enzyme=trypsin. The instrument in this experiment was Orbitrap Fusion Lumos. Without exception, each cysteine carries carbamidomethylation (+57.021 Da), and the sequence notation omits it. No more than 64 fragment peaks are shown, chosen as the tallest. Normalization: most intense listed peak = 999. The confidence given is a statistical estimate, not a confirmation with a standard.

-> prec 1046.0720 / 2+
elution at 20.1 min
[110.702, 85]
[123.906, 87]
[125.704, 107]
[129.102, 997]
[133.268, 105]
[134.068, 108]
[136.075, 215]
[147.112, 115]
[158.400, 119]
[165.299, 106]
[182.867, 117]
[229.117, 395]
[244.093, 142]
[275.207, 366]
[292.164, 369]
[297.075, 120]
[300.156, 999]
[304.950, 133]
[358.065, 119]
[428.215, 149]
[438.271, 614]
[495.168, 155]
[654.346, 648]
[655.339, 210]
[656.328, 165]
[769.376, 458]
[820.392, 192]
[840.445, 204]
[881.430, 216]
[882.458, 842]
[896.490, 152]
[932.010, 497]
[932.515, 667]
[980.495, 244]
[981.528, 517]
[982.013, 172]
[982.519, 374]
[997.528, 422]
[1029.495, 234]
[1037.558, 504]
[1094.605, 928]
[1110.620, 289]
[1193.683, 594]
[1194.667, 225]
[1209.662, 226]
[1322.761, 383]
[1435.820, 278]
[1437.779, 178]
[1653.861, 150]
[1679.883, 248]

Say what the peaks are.
147.112 → y1
275.207 → y2
438.271 → y3
654.346 → y5
769.376 → y6
882.458 → y7
981.528 → y8
1094.605 → y9
1193.683 → y10
1435.820 → y12
896.490 → y15²⁺
932.010 → y16²⁺
229.117 → b2
300.156 → b3
656.328 → b6
997.528 → b9
1110.620 → b10
1209.662 → b11
1322.761 → b12
1437.779 → b13
1653.861 → b15
129.102 → y1-H2O
881.430 → b8-NH3
980.495 → b9-NH3
1037.558 → parent-NH3²⁺
244.093 → int NE
292.164 → int YK
428.215 → int ALNE
495.168 → int DTDY
136.075 → imm(Y)
932.515 → y16²⁺ isotope

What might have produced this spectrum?
IDALNENKVLVLDTDYKK - secure, 99%

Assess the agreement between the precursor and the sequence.
Computed m/z 1046.0702, giving +1.7 ppm error.

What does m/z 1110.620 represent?
At m/z 1110.620 the ion is b10, which denotes the first 10 residues (IDALNENKVL), charge 1+.